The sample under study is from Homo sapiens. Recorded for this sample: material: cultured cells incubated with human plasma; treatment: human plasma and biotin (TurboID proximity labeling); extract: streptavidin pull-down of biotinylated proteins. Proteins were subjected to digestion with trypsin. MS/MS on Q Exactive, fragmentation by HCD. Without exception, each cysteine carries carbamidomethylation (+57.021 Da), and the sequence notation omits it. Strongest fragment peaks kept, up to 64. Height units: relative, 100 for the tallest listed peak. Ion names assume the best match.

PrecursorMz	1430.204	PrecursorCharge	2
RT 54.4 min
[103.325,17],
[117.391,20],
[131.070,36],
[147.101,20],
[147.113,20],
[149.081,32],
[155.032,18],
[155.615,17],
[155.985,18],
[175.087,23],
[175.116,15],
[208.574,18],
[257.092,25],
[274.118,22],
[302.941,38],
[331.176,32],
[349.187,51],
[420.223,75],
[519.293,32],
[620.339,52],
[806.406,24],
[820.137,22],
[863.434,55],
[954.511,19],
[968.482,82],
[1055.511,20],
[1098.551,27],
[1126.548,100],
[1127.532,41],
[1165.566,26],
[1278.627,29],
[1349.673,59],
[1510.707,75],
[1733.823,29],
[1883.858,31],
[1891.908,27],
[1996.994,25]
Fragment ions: 147.113 (y1 +K), 349.187 (y2 +W(ox)), 420.223 (y3 +A), 519.293 (y4 +V), 620.339 (y5 +T), 806.406 (y6 +W), 863.434 (y7 +G), 1349.673 (y13), 1733.823 (y17), 1891.908 (y19 +SA), 968.482 (b8), 1055.511 (b9 +S), 1126.548 (b10 +A), 1510.707 (b14), 1883.858 (b19), 1996.994 (b20 +L), 331.176 (y2-H2O), 1098.551 (a10), 274.118 (int. AW(ox))
Top hit: YVLTGRYDSAPATDGSGTALGWTVAW(ox)K
P(correct): 0.40